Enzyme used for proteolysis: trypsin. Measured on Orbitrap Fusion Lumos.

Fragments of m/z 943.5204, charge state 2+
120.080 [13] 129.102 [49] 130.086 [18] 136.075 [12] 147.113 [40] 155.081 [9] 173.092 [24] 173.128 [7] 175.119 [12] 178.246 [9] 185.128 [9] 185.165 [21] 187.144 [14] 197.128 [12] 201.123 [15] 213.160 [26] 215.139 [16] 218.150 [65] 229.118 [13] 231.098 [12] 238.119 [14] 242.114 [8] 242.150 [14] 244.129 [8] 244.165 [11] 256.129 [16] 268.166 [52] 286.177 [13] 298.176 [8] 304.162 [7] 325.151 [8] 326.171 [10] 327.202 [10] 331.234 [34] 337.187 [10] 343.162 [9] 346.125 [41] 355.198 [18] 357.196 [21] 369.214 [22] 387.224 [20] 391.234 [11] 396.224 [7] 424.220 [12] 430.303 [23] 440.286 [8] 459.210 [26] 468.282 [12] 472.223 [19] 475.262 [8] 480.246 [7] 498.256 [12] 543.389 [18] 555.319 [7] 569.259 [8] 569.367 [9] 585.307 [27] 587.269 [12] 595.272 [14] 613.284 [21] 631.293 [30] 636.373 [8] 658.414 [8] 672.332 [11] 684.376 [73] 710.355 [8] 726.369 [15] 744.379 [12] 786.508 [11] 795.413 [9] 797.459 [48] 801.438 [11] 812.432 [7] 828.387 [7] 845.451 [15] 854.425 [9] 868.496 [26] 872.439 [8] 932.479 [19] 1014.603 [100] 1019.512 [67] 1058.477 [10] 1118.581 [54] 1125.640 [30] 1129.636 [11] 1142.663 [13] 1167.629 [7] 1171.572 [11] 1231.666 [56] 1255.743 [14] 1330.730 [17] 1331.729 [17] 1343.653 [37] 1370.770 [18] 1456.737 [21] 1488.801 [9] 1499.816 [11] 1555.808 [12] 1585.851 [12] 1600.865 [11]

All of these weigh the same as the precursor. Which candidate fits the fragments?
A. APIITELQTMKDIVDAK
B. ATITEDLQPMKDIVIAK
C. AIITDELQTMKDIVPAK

ATITEDLQPMKDIVIAK, choice B. Matched ions (b and y): 2 for A, 23 for B and 4 for C.

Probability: 0.99
Explained peaks: [(129.10, "y(1)-18"), (130.09, "y(1)-17"), (147.11, "y(1)"), (155.08, "b(2)-18"), (173.09, "b(2)"), (185.13, "internal IA"), (185.17, "internal IV-28"), (187.14, "internal TI-28"), (197.13, "internal TI-18"), (201.12, "y(2)-17"), (213.16, "internal IV"), (215.14, "internal TI"), (218.15, "y(2)"), (229.12, "internal DL"), (231.10, "internal TE"), (242.15, "internal LQ"), (244.13, "internal KD"), (268.17, "b(3)-18"), (286.18, "b(3)"), (331.23, "y(3)"), (346.13, "internal TED"), (357.20, "internal PMK"), (369.21, "b(4)-18"), (387.22, "b(4)"), (430.30, "y(4)"), (459.21, "internal ITED"), (472.22, "internal PMKD"), (498.26, "b(5)-18"), (543.39, "y(5)"), (585.31, "internal PMKDI"), (613.28, "b(6)-18"), (631.29, "b(6)"), (658.41, "y(6)"), (672.33, "b(12)^2"), (684.38, "internal PMKDIV"), (726.37, "b(7)-18"), (744.38, "b(7)"), (786.51, "y(7)"), (854.43, "b(8)-18"), (872.44, "b(8)"), (1014.60, "y(9)"), (1125.64, "y(10)-17"), (1142.66, "y(10)"), (1255.74, "y(11)"), (1343.65, "b(12)"), (1370.77, "y(12)"), (1456.74, "b(13)"), (1499.82, "y(13)"), (1555.81, "b(14)"), (1600.87, "y(14)")]